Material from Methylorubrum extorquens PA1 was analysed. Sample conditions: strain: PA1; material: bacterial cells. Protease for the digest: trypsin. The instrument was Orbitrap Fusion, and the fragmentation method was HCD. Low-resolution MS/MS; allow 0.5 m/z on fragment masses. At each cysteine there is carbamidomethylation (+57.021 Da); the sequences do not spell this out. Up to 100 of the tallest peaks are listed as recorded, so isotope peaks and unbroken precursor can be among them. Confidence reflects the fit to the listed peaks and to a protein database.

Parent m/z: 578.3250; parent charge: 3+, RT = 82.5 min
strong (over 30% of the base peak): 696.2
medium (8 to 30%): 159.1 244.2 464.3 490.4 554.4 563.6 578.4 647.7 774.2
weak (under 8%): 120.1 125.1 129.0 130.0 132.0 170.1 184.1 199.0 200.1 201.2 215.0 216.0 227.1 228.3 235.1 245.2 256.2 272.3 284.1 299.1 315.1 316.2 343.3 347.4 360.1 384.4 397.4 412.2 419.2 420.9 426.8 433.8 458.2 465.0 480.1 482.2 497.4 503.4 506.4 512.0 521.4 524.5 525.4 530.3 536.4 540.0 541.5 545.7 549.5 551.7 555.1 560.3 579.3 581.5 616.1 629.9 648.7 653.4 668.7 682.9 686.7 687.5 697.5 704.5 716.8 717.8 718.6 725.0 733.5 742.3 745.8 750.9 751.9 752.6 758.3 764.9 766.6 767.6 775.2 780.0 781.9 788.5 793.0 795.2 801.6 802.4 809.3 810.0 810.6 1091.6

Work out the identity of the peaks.
159.1 -> immonium W, 244.2 -> b2, 343.3 -> b3, 384.4 -> y6^2, 433.8 -> y7^2, 464.3 -> y11^3, 490.4 -> y8^2, 541.5 -> y4, 554.4 -> y9^2, 647.7 -> y10^2, 696.2 -> y11^2, 774.2 -> y13^2

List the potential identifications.
WGVPWQIVPERLPR
Est. probability: 99%

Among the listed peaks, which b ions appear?
b2 and b3.

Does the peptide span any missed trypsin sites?
The chain stayed uncut after R11, which makes 1.

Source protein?
VOC family protein (KEC54_27120, A0AAX3WEK6), residues 111 to 124 (not unique: other genes encoding it, 2).